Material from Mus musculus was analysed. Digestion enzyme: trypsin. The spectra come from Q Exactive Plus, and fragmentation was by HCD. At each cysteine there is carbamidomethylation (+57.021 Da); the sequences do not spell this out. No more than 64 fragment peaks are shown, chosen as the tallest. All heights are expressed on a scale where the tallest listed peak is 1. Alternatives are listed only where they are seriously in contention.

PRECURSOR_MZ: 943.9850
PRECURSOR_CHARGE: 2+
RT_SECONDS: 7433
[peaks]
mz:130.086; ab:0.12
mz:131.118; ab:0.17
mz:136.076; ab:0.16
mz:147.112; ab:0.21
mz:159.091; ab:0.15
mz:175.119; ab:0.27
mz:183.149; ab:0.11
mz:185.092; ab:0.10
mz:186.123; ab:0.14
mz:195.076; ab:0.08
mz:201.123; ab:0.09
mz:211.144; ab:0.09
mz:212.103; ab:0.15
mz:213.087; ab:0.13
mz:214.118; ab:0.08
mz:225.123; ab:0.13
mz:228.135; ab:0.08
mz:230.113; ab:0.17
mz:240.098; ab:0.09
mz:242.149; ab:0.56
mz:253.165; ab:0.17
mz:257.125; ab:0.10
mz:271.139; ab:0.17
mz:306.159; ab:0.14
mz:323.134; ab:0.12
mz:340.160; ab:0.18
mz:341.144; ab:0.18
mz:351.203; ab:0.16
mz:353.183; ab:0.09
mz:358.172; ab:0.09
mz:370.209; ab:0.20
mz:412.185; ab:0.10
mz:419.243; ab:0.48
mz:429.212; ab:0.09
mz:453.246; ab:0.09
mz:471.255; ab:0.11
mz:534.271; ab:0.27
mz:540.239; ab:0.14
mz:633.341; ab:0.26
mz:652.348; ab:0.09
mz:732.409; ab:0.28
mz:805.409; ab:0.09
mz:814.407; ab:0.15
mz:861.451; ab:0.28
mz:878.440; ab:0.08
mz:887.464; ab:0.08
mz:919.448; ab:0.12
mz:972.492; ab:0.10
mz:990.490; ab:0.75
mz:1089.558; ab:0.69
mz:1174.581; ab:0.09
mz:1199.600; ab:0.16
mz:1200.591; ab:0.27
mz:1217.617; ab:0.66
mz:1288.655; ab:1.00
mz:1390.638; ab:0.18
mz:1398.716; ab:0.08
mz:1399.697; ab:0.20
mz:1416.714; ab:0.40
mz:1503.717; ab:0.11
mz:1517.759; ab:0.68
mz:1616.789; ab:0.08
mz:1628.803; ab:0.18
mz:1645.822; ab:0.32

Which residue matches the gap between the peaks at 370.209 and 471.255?
Here the gap is 101.046, a match for threonine (T) with its residue mass of 101.048.

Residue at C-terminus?
R (arginine).

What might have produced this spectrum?
* LQQTQAQVEEVVDIMR [confident, 99%]

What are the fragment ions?
175.119: y1
212.103: internal QT-H2O
225.123: b2-NH3
228.135: internal QV
230.113: internal QT
242.149: b2
257.125: internal QQ
306.159: y2
340.160: internal QQT-H2O
353.183: b3-NH3
358.172: internal QQT
370.209: b3
419.243: y3
429.212: internal QTQA
453.246: b4-H2O
471.255: b4
534.271: y4
633.341: y5
732.409: y6
814.407: y14-H2O++
861.451: y7
878.440: y15-H2O++
990.490: y8
1089.558: y9
1199.600: y10-H2O
1200.591: y10-NH3
1217.617: y10
1288.655: y11
1399.697: y12-NH3
1416.714: y12
1517.759: y13
1628.803: y14-NH3
1645.822: y14

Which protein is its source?
Vesicle-associated membrane protein 1 (Vamp1, Q62442), residues 34 to 49.

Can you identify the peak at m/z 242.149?
The m/z 242.149 peak is b2, meaning the first 2 residues (LQ), charge 1+.

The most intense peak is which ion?
The annotation at m/z 1288.655 is y11, which stands for the last 11 residues (AQVEEVVDIMR), charge 1+.

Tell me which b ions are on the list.
b2, b3 and b4.